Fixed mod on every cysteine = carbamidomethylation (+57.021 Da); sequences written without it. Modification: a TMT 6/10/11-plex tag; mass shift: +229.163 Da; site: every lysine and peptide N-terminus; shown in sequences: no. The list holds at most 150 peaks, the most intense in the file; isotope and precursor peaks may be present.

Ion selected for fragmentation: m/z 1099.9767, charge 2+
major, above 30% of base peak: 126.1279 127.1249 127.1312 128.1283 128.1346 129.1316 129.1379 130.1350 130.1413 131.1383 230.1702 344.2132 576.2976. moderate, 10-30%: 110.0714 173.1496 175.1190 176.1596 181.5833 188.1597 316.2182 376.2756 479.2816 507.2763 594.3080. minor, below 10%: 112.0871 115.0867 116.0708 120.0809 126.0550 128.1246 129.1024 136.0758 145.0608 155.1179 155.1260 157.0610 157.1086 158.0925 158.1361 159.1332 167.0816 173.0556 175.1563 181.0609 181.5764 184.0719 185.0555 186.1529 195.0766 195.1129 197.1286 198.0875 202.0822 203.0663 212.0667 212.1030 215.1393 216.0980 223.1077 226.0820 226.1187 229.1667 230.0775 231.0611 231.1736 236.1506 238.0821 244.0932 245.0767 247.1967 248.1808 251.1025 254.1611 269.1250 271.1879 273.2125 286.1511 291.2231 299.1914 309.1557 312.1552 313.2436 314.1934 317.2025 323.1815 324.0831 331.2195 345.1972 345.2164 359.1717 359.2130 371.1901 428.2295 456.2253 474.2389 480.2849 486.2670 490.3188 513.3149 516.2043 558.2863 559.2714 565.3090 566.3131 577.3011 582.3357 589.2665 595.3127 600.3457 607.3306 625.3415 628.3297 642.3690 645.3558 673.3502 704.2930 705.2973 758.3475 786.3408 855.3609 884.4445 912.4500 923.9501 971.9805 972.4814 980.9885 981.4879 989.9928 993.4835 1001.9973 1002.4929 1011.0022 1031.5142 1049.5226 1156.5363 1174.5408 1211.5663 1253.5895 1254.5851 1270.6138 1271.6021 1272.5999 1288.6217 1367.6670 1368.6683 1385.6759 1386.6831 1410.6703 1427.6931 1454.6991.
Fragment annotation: 112.0871 imm R-NH3; 120.0809 imm F; 126.1279 tag reporter; 127.1249 tag reporter; 127.1312 tag reporter; 128.1246 tag reporter; 128.1283 tag reporter; 128.1346 tag reporter; 129.1316 tag reporter; 129.1379 tag reporter; 130.1350 tag reporter; 130.1413 tag reporter; 131.1383 tag reporter; 136.0758 imm Y; 157.1086 y(1)-H2O; 158.0925 y(1)-NH3; 175.1190 y(1); 230.1702 cleaved tag; 231.1736 cleaved tag M+1; 309.1557 internal PPN; 314.1934 y(2)-NH3; 316.2182 a(1); 331.2195 y(2); 344.2132 b(1); 345.2164 b(1) M+1; 359.1717 internal PNF; 456.2253 internal PPNF; 479.2816 a(2); 480.2849 a(2) M+1; 507.2763 b(2); 566.3131 a(3); 576.2976 b(3)-H2O; 577.3011 b(3)-H2O M+1; 594.3080 b(3); 595.3127 b(3) M+1; 642.3690 y(5)-H3PO4; 673.3502 b(4)-H2O; 884.4445 b(6)-H2O; 1031.5142 b(7)-H2O; 1049.5226 b(7)
Top hit: NYSPPNFS(ph)NES(ph)IERR
Est. probability: 70%
Other contenders: NYS(ph)PPNFSNES(ph)IERR 25%
Protein's organism: Plasmodium falciparum
Neutral mass: 2197.939 Da

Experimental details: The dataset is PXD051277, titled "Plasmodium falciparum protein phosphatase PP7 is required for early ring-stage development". The material is from Plasmodium falciparum 3D7. Proteins were subjected to digestion with trypsin. Instrument and fragmentation method: Orbitrap Eclipse, HCD.